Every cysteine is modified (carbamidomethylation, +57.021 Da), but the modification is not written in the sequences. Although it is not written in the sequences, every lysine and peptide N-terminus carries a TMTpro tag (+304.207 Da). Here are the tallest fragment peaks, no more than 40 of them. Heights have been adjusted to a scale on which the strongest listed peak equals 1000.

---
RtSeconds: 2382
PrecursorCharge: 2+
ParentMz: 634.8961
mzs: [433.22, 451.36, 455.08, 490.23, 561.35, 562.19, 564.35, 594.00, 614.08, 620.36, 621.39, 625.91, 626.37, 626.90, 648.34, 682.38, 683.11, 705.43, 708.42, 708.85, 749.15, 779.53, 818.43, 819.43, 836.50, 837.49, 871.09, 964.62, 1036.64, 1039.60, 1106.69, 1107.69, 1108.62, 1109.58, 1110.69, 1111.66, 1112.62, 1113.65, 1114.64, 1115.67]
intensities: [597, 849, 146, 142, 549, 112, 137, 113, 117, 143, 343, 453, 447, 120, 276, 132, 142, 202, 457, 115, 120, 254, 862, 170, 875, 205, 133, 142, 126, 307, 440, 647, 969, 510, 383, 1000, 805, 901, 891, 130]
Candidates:
#1 QGASGIK (prob. 99%)
Mods: only the fixed ones | Matched intensity: 42% | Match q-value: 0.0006 | Stretches of unproven order: none
Peak annotations: 836.50 is y6; 818.43 is b6; 451.36 is y1; 433.22 is b1; 561.35 is b3; 708.42 is y4; 625.91 is p-H2O^2; 621.39 is y3; 648.34 is b4; 779.53 is y5; 837.49 is y6 iso1; 705.43 is b5; 620.36 is a4; 490.23 is b2; 564.35 is y2; 562.19 is b3 iso1

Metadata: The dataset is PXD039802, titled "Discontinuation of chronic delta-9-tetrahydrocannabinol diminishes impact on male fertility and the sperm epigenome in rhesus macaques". Biological source: Macaca mulatta. Experimental condition: run type: fraction series; material: seminal fluid; mixed conditions: pre-THC, moderate THC, heavy THC and post-discontinuation samples plus pooled reference. Enzyme: trypsin. MS used: Orbitrap Fusion. MS2 resolution: low (0.5 m/z tolerance).